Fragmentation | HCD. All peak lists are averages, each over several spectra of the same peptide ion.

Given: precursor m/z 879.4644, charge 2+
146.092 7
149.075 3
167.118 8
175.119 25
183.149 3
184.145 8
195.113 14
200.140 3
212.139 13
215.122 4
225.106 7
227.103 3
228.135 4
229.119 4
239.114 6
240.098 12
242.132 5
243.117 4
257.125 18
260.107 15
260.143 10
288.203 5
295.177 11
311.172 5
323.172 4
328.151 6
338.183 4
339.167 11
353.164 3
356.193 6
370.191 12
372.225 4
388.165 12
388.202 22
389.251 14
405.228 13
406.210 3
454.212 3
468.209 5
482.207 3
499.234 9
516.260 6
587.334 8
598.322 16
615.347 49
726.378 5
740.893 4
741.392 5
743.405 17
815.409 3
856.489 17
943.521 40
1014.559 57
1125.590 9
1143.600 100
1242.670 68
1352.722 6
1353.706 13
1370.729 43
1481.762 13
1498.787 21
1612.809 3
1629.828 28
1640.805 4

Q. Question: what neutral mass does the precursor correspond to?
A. Evaluating 2 × (m/z − 1.00728) gives 1756.914 Da.

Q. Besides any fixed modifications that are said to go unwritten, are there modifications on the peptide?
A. The answer is no.

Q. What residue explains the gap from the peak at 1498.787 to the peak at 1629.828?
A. Here the gap is 131.041, a match for methionine (M) with its residue mass of 131.040.

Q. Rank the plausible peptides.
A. KMQQVEASLQPETLR 99%

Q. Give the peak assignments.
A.
mz,ion
175.119,y1
200.140,internal QV-CO
227.103,internal PE
228.135,internal QV
229.119,internal VE
242.132,b2-H2O
243.117,b2-NH3
257.125,internal QQ
260.107,internal MQ
260.143,b2
288.203,y2
328.151,internal PET
356.193,internal QQV
370.191,b3-H2O
372.225,y3-NH3
388.165,internal MQQ
388.202,b3
389.251,y3
499.234,b4-NH3
516.260,b4
740.893,y13-H2O++
741.392,y13-H2O++ isotope
743.405,y6
815.409,b7
856.489,y7
943.521,y8
1014.559,y9
1242.670,y11
1352.722,y12-H2O
1353.706,y12-NH3
1370.729,y12
1481.762,y13-NH3
1498.787,y13
1612.809,y14-NH3
1629.828,y14